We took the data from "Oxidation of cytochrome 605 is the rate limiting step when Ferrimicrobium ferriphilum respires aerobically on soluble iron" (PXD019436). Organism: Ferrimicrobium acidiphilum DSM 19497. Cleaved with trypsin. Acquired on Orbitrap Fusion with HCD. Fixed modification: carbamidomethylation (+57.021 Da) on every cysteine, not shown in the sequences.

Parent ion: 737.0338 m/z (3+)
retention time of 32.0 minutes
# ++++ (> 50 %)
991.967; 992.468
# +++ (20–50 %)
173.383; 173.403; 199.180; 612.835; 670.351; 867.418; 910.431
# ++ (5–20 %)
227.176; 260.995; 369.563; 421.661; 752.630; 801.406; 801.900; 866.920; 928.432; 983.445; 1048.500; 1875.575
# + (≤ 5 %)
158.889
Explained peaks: a2 at 199.180, b2 at 227.176, y10²⁺ at 612.835, y11²⁺ at 670.351, y13²⁺ at 801.406, y13²⁺ isotope at 801.900, y14²⁺ at 866.920, y14²⁺ isotope at 867.418, y15²⁺ at 910.431, y16-NH3²⁺ at 983.445, y16²⁺ at 991.967, y16²⁺ isotope at 992.468, y17²⁺ at 1048.500
Best candidate: ILYSMFDN[+0.9840]GYRPDRPHVK
Estimated confidence: 90%
PTMs: deamidation on N8 | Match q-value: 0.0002 | From protein: DNA topoisomerase (ATP-hydrolyzing) (gyrA, A0A0D8FTI6) | Location: 53-70 | Species: Ferrimicrobium acidiphilum | Observed mass: 2208.080 Da | Order not shown by the fragments: F6-D7, G9-K18